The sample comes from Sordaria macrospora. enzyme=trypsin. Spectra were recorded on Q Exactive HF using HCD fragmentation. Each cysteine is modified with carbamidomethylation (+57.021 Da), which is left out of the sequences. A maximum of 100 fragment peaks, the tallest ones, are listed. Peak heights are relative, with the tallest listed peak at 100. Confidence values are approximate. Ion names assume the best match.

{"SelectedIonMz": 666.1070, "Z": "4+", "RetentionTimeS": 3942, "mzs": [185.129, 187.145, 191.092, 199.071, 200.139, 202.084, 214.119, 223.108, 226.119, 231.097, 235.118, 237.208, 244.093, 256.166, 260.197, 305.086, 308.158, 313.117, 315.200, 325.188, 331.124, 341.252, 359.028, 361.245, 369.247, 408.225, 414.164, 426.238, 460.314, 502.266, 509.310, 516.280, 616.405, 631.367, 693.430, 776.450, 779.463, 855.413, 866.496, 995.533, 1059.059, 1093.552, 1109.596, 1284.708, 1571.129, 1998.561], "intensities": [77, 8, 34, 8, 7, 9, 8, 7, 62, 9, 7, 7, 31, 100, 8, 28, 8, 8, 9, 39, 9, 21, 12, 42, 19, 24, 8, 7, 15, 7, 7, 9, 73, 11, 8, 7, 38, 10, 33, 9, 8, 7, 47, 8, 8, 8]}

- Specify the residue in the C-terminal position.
  Lysine (K)

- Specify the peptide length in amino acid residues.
  25 residues in total.

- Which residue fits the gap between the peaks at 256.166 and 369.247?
  They sit 113.081 apart, and that matches leucine or isoleucine (L/I) (residue mass 113.084).

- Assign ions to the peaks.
  260.197 -> y2 | 361.245 -> y3 | 460.314 -> y4 | 616.405 -> y6 | 779.463 -> y7 | 866.496 -> y8 | 995.533 -> y9 | 1109.596 -> y10 | 185.129 -> b2 | 256.166 -> b3 | 369.247 -> b4 | 693.430 -> b7 | 341.252 -> a4 | 202.084 -> int(SN) | 214.119 -> int(VN) | 226.119 -> int(PQ) | 231.097 -> int(ET) | 244.093 -> int(NE) | 313.117 -> int(SNE-H2O) | 325.188 -> int(PQV) | 331.124 -> int(SNE) | 426.238 -> int(PQVT)

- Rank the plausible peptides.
  AIALPQVTVSNETEVNESYGVVTLK, confident, 99%